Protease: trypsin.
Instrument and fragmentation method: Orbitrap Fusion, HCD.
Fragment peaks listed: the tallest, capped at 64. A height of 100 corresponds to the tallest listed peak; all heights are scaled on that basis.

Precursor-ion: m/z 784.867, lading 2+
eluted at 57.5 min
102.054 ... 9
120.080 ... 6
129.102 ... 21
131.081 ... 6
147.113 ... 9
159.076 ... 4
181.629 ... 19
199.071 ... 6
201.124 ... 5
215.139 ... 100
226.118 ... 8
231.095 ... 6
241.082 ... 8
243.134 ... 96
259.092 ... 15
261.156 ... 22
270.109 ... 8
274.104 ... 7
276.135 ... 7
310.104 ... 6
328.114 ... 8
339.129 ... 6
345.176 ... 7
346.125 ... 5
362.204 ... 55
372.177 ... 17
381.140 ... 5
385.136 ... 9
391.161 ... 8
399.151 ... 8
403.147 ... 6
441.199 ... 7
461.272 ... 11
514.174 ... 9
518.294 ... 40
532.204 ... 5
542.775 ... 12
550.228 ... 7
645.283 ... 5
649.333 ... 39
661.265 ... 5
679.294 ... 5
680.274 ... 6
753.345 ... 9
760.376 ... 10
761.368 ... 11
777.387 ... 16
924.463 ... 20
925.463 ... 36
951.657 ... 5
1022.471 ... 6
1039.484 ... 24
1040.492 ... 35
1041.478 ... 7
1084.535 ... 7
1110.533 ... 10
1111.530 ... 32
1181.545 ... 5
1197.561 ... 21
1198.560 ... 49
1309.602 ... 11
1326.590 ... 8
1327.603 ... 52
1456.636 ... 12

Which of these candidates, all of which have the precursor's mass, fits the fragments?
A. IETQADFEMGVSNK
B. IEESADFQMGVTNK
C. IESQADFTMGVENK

B; IEESADFQMGVTNK.

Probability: 99%
Fragment matches:
  215.139 a2
  243.134 b2
  362.204 y3
  518.294 y5
  649.333 y6
  1039.484 y9
  261.156 y2
  1197.561 y11
  129.102 y1-H2O
  924.463 y8
  372.177 b3
  777.387 y7
  259.092 internal EE
  461.272 y4
  760.376 y7-NH3
  1110.533 y10
  147.113 y1
  102.054 immonium E
  1326.590 y12
  241.082 internal EE-H2O
  391.161 internal DFQ
  328.114 internal EES-H2O
  276.135 internal FQ
  441.199 b4-H2O
  345.176 y3-NH3
  274.104 internal SAD
  1022.471 y9-NH3
  403.147 internal ESAD
  131.081 internal SA-CO
  120.080 immonium F
  201.124 internal VT
  346.125 internal EES
  159.076 internal SA